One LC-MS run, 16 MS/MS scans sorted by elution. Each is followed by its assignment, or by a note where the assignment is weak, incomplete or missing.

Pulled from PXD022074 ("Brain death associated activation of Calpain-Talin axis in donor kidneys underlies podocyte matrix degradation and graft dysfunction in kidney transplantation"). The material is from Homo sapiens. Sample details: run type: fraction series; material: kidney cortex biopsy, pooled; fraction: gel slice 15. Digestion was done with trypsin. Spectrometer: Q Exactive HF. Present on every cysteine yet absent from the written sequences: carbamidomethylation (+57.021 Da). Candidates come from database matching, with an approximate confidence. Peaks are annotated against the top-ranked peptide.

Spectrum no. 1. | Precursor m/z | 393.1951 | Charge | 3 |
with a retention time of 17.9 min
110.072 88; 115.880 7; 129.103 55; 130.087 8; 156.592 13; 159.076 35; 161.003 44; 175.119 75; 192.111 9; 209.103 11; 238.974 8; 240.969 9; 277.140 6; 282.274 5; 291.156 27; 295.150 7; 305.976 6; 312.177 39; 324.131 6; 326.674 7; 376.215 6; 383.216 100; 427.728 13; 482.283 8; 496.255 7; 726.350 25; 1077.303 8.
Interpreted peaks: y1 = 175.12, y2 = 312.18, y2^2+ = 156.59, y3 = 383.22, y3^2+ = 192.11, y4 = 482.28, y6 = 726.35, y7^2+ = 427.73, y8^2+ = 496.26, b3 = 324.13, y2-17 = 295.15, a2 = 159.08, int. AH = 209.10, immonium H = 110.07
Peptide candidates:
  DAHKS(+27.99)EVAHR | 85%
Mods: formylation on S5; Bonds covered: 7 of 9

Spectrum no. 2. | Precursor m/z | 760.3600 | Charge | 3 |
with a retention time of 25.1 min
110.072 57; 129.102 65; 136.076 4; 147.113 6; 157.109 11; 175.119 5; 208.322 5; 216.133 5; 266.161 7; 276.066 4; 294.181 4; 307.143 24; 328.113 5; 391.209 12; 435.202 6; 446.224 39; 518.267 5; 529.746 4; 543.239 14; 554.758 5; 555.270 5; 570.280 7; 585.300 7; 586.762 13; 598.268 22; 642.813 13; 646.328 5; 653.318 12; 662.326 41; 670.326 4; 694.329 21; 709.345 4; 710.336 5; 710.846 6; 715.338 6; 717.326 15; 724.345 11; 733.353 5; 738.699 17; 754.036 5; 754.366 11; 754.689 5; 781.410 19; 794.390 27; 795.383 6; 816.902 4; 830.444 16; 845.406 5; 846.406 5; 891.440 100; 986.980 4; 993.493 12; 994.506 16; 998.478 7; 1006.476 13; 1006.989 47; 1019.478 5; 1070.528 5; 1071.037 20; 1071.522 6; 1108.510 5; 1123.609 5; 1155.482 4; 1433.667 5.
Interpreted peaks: y1 = 147.11, y2 = 307.14, y4 = 435.20, y5 = 598.27, y7 = 794.39, y8 = 891.44, y8^2+ = 446.22, y13 = 1433.67, b6 = 717.33, b7 = 845.41, b10^2+ = 586.76, b12^2+ = 694.33, y1-18 = 129.10, b6-64 = 653.32, b7-64 = 781.41, b9-64 = 993.49, b10-17 = 1155.48, parent-64^3+ = 738.70, parent-18^3+ = 754.04, parent-17^3+ = 754.37, int. PPV = 294.18, int. PDD = 328.11, int. PDDSK = 543.24, int. PPVYGA = 585.30, immonium Y = 136.08, b7 isotope = 846.41
Peptide candidates:
  RPM(+15.99)GQMKPDDSKPPVYGACK with an M+1 precursor | 90%
Mods: oxidation on M3; Bonds covered: 9 of 19

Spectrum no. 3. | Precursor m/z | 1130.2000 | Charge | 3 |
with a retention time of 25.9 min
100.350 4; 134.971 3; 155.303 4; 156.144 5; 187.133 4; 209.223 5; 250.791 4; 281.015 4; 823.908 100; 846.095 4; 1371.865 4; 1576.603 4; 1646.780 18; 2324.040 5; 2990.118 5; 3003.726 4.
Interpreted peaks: b14 = 1646.78, b14^2+ = 823.91
Peptide candidates:
  LLSERNQLKACM(+15.99)GELLDNFSCLSQEVCR with an M+2 precursor | 25%
  LLSERNQLKACM(+15.99)GELLDN(+0.98)FSCLSQEVCR with an M+1 precursor | 20%
  LLSERNQLKACM(+15.99)GELLDNFSCLSQ(+0.98)EVCR with an M+1 precursor | 5%
Deamidation and a 13C precursor both add about 1 Da.

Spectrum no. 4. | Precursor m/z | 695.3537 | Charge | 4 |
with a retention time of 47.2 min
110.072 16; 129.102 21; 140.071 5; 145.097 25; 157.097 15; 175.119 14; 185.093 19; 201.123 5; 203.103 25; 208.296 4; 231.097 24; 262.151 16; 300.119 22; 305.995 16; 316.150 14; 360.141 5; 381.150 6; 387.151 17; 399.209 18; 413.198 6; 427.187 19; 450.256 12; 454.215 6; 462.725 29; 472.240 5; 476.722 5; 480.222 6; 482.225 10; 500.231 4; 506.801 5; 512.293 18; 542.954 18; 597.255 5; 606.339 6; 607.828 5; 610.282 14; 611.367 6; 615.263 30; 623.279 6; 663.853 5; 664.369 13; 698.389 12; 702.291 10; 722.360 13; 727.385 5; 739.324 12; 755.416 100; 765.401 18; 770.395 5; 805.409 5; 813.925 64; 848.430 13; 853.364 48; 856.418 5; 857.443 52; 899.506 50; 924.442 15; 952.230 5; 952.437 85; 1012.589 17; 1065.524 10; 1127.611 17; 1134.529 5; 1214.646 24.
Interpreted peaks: none
Peptide candidates: unknown

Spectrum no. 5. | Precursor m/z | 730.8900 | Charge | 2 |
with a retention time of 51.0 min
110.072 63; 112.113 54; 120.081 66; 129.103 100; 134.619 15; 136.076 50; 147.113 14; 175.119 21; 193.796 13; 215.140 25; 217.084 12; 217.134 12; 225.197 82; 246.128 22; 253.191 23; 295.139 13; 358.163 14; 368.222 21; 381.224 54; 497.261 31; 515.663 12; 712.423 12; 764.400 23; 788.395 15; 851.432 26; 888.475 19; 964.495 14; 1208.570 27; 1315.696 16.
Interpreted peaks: y1 = 147.11, y3 = 381.22, y7 = 764.40, y8 = 851.43, y11 = 1208.57, b2 = 253.19, b3 = 368.22, b4 = 497.26, y1-18 = 129.10, a1 = 112.11, a2 = 225.20, int. LDE = 358.16, immonium H = 110.07
Peptide candidates:
  (+26.02)-LLDELSPNTAPHK | 85%
Mods: an acetaldehyde adduct on the N-terminus; Bonds covered: 7 of 12

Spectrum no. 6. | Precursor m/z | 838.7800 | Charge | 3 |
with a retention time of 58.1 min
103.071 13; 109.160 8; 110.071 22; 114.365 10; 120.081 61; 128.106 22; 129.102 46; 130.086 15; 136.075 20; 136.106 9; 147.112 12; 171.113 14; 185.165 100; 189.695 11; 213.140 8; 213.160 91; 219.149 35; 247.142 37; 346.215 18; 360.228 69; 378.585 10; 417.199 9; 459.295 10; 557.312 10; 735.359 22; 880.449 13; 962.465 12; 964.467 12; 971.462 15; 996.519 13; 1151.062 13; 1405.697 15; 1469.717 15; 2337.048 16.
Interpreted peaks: y1 = 147.11, y12 = 1469.72, y12^2+ = 735.36, b2 = 213.16, b3 = 360.23, b4 = 459.30, y1-18 = 129.10, y1-17 = 130.09, y8-64 = 880.45, y17-18^2+ = 962.47, a2 = 185.17, int. VF-28 = 219.15, int. VF = 247.14, immonium H = 110.07, immonium F = 120.08
Peptide candidates:
  IVFVLSSALNPWNKEM(+15.99)GDHLVK with an M+1 precursor | 80%
  IVFVLSSALNPW(+15.99)NKEMGDHLVK with an M+1 precursor | 5%
The doubt is over which residue is modified.

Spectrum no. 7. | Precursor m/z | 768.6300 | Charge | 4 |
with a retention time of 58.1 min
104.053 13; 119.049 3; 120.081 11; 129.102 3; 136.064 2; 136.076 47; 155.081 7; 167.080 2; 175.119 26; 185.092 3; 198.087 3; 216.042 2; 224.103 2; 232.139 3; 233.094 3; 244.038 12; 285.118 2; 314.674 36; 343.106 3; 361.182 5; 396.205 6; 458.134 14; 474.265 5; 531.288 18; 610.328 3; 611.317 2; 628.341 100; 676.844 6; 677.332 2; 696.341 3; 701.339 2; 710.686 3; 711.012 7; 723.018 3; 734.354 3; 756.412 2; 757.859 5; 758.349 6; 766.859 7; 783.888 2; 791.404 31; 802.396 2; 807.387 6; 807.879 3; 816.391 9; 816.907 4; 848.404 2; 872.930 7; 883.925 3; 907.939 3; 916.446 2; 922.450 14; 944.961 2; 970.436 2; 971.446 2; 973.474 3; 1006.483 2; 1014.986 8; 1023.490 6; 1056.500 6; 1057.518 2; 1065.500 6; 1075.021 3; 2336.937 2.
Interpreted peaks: y1 = 175.12, y4 = 531.29, y5 = 628.34, y5^2+ = 314.67, y5-18 = 610.33, y5-17 = 611.32, immonium M = 104.05, immonium F = 120.08, immonium Y = 136.08
Peptide candidates:
  VNFEGALFSGYAPDGGLFMPEELPQLDR with an M+2 precursor | 60%

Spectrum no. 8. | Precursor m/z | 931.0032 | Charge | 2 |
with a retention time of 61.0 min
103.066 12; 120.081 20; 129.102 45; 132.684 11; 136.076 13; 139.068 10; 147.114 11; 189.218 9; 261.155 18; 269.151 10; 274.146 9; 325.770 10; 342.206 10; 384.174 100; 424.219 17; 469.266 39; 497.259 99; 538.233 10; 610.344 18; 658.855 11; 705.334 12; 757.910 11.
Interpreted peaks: y1 = 147.11, y2 = 261.16, y3 = 424.22, b2 = 269.15, b3 = 384.17, b4 = 497.26, b5 = 610.34, y1-18 = 129.10, a4 = 469.27, immonium Y = 136.08
Peptide candidates:
  (+26.02)-LEDLIVKDGLTDVYNK | 40%

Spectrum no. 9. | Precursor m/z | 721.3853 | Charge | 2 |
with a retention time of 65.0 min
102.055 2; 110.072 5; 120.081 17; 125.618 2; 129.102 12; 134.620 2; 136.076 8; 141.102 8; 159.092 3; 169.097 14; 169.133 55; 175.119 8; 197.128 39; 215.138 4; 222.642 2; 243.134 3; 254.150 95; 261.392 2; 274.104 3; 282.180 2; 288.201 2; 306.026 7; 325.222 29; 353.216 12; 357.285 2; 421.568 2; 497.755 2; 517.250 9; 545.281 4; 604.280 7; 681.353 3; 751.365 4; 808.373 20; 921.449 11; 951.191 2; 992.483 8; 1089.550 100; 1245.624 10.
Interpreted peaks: y1 = 175.12, y4 = 517.25, y5 = 604.28, y6 = 751.37, y7 = 808.37, y8 = 921.45, y9 = 992.48, y10 = 1089.55, y10^2+ = 545.28, y12 = 1245.62, b2 = 197.13, b3 = 254.15, b4 = 353.22, a2 = 169.13, a4 = 325.22, int. PA-28 = 141.10, int. PA = 169.10, int. PAL = 282.18, immonium F = 120.08
Peptide candidates:
  (+26.02)-AVGVPALGFSPMNR | 85%
Mods: an acetaldehyde adduct on the N-terminus; Bonds covered: 10 of 13

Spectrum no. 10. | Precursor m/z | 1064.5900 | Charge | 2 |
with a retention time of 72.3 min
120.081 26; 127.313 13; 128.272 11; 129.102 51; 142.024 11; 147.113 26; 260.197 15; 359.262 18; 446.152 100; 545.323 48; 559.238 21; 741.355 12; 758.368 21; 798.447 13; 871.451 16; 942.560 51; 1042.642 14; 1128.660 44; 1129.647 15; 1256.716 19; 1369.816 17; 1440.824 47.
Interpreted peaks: y1 = 147.11, y2 = 260.20, y3 = 359.26, y5 = 545.32, y9 = 942.56, y11 = 1128.66, y12 = 1256.72, y13 = 1369.82, y14 = 1440.82, b4 = 446.15, b5 = 559.24, b7 = 758.37, b8 = 871.45, y1-18 = 129.10
Peptide candidates:
  SENDLKALQSVGQIVGEVLK with an M+1 precursor | 99%
Mods: none; Bonds covered: 11 of 19

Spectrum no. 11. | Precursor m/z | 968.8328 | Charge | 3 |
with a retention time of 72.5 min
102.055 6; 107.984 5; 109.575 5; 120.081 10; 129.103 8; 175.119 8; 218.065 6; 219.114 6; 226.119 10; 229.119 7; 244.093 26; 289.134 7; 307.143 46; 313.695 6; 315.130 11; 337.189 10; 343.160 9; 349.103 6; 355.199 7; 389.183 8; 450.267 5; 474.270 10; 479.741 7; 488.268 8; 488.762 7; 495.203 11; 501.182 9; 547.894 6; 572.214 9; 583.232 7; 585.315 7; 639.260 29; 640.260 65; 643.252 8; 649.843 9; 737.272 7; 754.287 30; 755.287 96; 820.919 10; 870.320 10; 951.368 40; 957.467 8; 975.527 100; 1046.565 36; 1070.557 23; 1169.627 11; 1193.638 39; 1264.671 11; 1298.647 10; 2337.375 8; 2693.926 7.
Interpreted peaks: y1 = 175.12, y4 = 474.27, y8 = 975.53, y8^2+ = 488.27, y9 = 1046.57, y10 = 1193.64, y11 = 1264.67, b4 = 355.20, b9 = 957.47, b10 = 1070.56, b11 = 1169.63, b11^2+ = 585.32, b12 = 1298.65, b12^2+ = 649.84, b15^2+ = 820.92, b4-18 = 337.19, b5-18 = 450.27, int. NEA = 315.13, int. EVN = 343.16, int. PQY = 389.18, immonium E = 102.06, immonium F = 120.08
Peptide candidates:
  (+26.02)-AGLSLKDMDLVEVNEAFAPQYLAVER | 25%

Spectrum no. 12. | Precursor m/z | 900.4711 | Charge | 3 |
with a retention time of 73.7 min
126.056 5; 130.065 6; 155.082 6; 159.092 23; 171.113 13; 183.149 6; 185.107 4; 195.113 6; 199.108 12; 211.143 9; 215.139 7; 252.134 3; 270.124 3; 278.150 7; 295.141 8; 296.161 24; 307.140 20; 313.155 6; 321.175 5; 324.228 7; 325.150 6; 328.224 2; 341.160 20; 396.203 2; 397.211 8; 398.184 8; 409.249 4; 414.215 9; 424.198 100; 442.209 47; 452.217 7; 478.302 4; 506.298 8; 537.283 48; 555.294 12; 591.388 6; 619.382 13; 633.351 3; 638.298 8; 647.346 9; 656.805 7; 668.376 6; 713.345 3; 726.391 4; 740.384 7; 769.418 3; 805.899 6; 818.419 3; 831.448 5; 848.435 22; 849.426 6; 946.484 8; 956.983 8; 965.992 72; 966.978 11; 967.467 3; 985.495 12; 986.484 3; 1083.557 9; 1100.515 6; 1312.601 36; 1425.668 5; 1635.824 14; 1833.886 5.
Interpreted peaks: y3 = 321.18, y4 = 452.22, y5 = 638.30, y7 = 848.44, y8 = 985.50, y9 = 1100.52, y11 = 1312.60, y11^2+ = 656.81, y12^2+ = 713.35, y14 = 1635.82, y14^2+ = 818.42, y17^2+ = 965.99, b2 = 155.08, b3 = 341.16, b4 = 442.21, b5 = 555.29, b6 = 668.38, b7 = 769.42, y17-18^2+ = 956.98, b4-18 = 424.20, b5-18 = 537.28, a4 = 414.22, int. TP-28 = 171.11, int. PI-28 = 183.15, int. PP = 195.11, int. TP = 199.11, int. PI = 211.14, int. TI = 215.14, int. TPP-18 = 278.15, int. TPP = 296.16, int. PII = 324.23, int. TII = 328.22, int. TPPT = 397.21, int. PPTPI = 506.30, int. PPTPII = 619.38, immonium W = 159.09
Peptide candidates:
  (+26.02)-AGWTIITPPTPIIPDDHPLWMSSK | 90%
Mods: an acetaldehyde adduct on the N-terminus; Bonds covered: 15 of 23

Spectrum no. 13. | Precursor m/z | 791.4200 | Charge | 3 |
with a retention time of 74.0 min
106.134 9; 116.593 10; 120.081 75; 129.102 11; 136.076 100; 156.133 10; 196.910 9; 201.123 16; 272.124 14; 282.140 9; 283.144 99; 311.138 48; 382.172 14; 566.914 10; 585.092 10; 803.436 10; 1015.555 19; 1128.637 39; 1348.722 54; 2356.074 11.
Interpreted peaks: y8 = 1015.56, y9 = 1128.64, y11 = 1348.72, b2 = 311.14, b3 = 382.17, a2 = 283.14, immonium F = 120.08, immonium Y = 136.08
Peptide candidates:
  FYAAEVASAIGYLHSLNIIYR with an M+1 precursor | 90%
Mods: none; Bonds covered: 5 of 20

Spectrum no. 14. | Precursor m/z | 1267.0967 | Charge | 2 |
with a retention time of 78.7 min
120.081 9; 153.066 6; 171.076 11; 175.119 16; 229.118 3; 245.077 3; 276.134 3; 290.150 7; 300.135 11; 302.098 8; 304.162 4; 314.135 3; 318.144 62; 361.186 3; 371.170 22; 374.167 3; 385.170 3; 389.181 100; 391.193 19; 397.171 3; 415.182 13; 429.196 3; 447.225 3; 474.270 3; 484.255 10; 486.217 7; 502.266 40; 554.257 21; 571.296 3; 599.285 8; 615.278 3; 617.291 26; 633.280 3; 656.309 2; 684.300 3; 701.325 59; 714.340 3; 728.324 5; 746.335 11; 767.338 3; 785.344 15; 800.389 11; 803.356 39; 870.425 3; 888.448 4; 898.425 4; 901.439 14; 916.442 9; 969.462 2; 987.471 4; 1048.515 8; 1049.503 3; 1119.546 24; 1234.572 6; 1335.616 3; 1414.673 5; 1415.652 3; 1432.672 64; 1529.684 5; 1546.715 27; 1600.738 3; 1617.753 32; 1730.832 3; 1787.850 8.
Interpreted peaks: y1 = 175.12, y2 = 304.16, y3 = 391.19, y4 = 554.26, y5 = 701.33, y6 = 800.39, y7 = 901.44, y8 = 1048.52, y9 = 1119.55, y10 = 1234.57, y11 = 1335.62, y12 = 1432.67, y13 = 1546.72, y14 = 1617.75, y15 = 1730.83, y16 = 1787.85, b2 = 171.08, b3 = 318.14, b4 = 389.18, b5 = 502.27, b6 = 617.29, b7 = 746.34, b8 = 803.36, b9 = 916.44, b10 = 987.47, y3-17 = 374.17, y5-17 = 684.30, y12-17 = 1415.65, y13-17 = 1529.68, y14-17 = 1600.74, b2-18 = 153.07, b3-18 = 300.14, b4-18 = 371.17, b5-18 = 484.26, b6-18 = 599.29, b7-18 = 728.32, b8-18 = 785.34, b9-18 = 898.43, b10-18 = 969.46, a3 = 290.15, a4 = 361.19, a5 = 474.27, a9 = 888.45, int. LD = 229.12, int. DE = 245.08, int. GFA = 276.13, int. DEG = 302.10, int. PTD = 314.14, int. PTDA = 385.17, int. LDEG = 415.18, int. ALDE = 429.20, int. FALD = 447.23, immonium F = 120.08
Peptide candidates:
  (+42.01)-AGFALDEGIANPTDAFTVFYSER | 90%
Mods: acetylation on the N-terminus; Bonds covered: 21 of 22

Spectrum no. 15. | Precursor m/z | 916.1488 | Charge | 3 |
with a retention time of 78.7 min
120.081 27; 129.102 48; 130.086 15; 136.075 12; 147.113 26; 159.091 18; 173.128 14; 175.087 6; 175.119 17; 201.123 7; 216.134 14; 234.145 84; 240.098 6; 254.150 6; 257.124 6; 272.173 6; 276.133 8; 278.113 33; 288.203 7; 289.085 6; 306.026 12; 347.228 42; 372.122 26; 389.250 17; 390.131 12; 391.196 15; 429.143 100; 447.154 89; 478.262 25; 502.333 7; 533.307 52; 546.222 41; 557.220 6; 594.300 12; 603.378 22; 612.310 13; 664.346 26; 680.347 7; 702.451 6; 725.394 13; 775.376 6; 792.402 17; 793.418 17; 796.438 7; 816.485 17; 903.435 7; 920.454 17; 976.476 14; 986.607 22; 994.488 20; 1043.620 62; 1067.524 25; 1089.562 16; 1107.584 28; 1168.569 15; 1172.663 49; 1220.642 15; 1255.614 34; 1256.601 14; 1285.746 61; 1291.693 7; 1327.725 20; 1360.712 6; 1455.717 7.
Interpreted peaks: y1 = 147.11, y2 = 234.15, y3 = 347.23, y4 = 533.31, y5 = 664.35, y6 = 792.40, y7 = 920.45, y8 = 1067.52, y9 = 1168.57, y10 = 1255.61, y12 = 1455.72, b4 = 478.26, b5 = 680.35, b6 = 793.42, b9 = 994.49, b10 = 1107.58, b11 = 1220.64, b12 = 1291.69, y1-18 = 129.10, y1-17 = 130.09, y2-18 = 216.13, y6-17 = 775.38, y7-17 = 903.44, b9-18 = 976.48, b10-18 = 1089.56, b13-18 = 1360.71, int. SI-28 = 173.13, int. SI = 201.12, int. QQ = 257.12, int. FQ = 276.13, immonium F = 120.08, immonium Y = 136.08, immonium W = 159.09
Peptide candidates:
  KYSVW(+15.99)IGGSILASLSTFQQMWISK | 90%
Mods: oxidation on W5; Bonds covered: 17 of 23

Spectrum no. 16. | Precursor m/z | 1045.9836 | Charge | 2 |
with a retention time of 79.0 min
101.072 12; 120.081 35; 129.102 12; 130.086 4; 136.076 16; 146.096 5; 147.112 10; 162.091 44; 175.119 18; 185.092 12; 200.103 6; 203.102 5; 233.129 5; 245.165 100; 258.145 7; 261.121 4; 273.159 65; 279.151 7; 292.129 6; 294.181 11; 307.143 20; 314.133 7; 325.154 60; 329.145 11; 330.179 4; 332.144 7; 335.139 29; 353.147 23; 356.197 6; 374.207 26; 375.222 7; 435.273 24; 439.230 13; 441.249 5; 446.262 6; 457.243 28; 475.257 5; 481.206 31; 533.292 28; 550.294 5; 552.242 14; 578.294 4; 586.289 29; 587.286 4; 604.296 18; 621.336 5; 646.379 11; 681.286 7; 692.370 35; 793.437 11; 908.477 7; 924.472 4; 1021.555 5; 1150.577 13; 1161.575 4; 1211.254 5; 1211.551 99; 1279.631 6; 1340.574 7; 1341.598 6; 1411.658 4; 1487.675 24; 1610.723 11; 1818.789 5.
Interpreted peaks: y1 = 147.11, y3 = 375.22, y4 = 446.26, y5 = 533.29, y6 = 646.38, y7 = 793.44, y8 = 908.48, y9 = 1021.56, y10 = 1150.58, y11 = 1279.63, y14 = 1610.72, b2 = 353.15, b3 = 481.21, b4 = 552.24, b5 = 681.29, y1-18 = 129.10, y1-17 = 130.09, y2-18 = 258.15, b2-18 = 335.14, a1 = 162.09, a2 = 325.15, int. QAE = 329.15, immonium Q = 101.07, immonium F = 120.08, immonium Y = 136.08
Peptide candidates:
  (+42.01)-FYQAEMEELDFISAVEK | 85%
Mods: acetylation on the N-terminus; Bonds covered: 14 of 16